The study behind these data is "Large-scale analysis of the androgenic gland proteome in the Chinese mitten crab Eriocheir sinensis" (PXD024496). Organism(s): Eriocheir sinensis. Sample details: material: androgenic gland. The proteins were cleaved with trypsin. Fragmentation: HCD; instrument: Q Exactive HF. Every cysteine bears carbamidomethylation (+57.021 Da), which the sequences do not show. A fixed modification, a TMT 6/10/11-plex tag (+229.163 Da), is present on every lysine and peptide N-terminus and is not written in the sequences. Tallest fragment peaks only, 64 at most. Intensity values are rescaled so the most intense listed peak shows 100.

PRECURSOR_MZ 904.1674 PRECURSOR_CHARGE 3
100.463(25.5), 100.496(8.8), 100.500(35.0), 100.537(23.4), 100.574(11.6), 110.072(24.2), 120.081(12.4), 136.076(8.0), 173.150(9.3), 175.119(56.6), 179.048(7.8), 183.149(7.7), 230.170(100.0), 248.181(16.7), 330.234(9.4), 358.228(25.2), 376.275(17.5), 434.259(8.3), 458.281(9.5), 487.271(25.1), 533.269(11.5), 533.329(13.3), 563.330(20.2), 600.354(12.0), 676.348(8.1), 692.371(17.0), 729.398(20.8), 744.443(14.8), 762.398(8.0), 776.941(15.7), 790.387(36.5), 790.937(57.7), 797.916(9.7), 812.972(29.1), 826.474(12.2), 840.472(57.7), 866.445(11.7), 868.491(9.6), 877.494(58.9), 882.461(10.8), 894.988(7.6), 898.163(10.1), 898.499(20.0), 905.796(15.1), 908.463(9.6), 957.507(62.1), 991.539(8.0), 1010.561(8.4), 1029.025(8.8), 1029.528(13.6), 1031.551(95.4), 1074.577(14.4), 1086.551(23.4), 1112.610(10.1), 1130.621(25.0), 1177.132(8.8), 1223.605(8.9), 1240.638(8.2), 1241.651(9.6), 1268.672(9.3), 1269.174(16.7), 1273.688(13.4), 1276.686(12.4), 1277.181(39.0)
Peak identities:
| m/z | ion |
|---|---|
| 175.119 | y_1 |
| 563.330 | y_4 |
| 692.371 | y_5 |
| 1031.551 | y_8 |
| 1130.621 | y_9 |
| 744.443 | y_10 2+ |
| 812.972 | y_11 2+ |
| 877.494 | y_12 2+ |
| 991.539 | y_14 2+ |
| 1112.610 | y_16 2+ |
| 1177.132 | y_17 2+ |
| 358.228 | b_1 |
| 487.271 | b_2 |
| 600.354 | b_3 |
| 729.398 | b_4 |
| 957.507 | b_6 |
| 1086.551 | b_7 |
| 1223.605 | b_8 |
| 790.937 | b_9 2+ |
| 840.472 | b_10 2+ |
| 1074.577 | b_14 2+ |
| 868.491 | y_12-H2O 2+ |
| 330.234 | a_1 |
| 898.163 | prec-H2O 3+ |
| 110.072 | H immonium |
| 120.081 | F immonium |
| 230.170 | tag ion |
| 898.499 | prec-H2O 3+ M+1 |
Rank 1: QELELDEHKVPIEELFQR - 0.99
PTMs: only the fixed ones
Monoisotopic mass: 2709.4743 Da
Precursor error: +2.2 ppm
Bond coverage: 12 of 17
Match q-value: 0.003
From protein: Sodium/potassium-transporting ATPase subunit alpha (R4VGQ9)